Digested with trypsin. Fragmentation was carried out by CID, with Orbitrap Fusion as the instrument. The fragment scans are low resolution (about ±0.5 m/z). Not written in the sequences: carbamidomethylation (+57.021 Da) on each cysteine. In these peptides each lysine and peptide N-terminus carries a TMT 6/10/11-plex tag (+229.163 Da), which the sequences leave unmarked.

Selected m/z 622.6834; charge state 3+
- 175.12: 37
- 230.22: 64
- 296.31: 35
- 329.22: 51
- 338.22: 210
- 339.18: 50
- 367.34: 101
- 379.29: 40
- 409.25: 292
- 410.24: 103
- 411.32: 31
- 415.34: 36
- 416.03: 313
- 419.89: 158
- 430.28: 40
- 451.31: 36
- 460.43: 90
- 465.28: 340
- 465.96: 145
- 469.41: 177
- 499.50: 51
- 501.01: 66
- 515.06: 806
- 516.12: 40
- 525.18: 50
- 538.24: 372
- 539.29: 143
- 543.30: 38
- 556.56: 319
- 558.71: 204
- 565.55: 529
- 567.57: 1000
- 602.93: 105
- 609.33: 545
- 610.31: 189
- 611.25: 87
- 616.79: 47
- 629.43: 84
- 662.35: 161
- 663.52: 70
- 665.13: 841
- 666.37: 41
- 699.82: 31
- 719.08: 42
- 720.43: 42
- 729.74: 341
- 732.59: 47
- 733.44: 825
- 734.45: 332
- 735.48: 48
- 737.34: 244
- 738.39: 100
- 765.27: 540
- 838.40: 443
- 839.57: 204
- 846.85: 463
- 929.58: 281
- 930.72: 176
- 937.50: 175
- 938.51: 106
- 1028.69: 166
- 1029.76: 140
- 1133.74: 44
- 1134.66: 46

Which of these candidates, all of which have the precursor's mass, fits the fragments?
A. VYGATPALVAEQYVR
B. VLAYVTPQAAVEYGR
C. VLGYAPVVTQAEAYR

Final answer: C, VLGYAPVVTQAEAYR. How many b and y ions does each candidate match? 5 for A, 3 for B and 19 for C.

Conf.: 0.99
Peak annotations: 567.57 y10^2; 665.13 b11^2; 733.44 b5; 515.06 b8^2; 609.33 y5; 765.27 b13^2; 565.55 b9^2; 846.85 b14^2; 838.40 y7; 538.24 y4; 729.74 b12^2; 465.28 b7^2; 734.45 b5+i; 556.56 b9-18^2; 409.25 y3; 929.58 b7; 737.34 y6; 338.22 y2; 839.57 y7+i; 610.31 y5+i; 469.41 y8^2; 930.72 b7+i; 937.50 y8; 1028.69 b8; 662.35 b4; 419.89 y7^2; 539.29 y4+i; 938.51 y8+i; 602.93 y11^2; 410.24 y3+i; 367.34 b5^2; 738.39 y6+i; 460.43 y8-18^2; 629.43 b10^2; 663.52 b4+i; 499.50 b3; 329.22 b1; 616.79 precursor-18^3; 1133.74 y10; 175.12 y1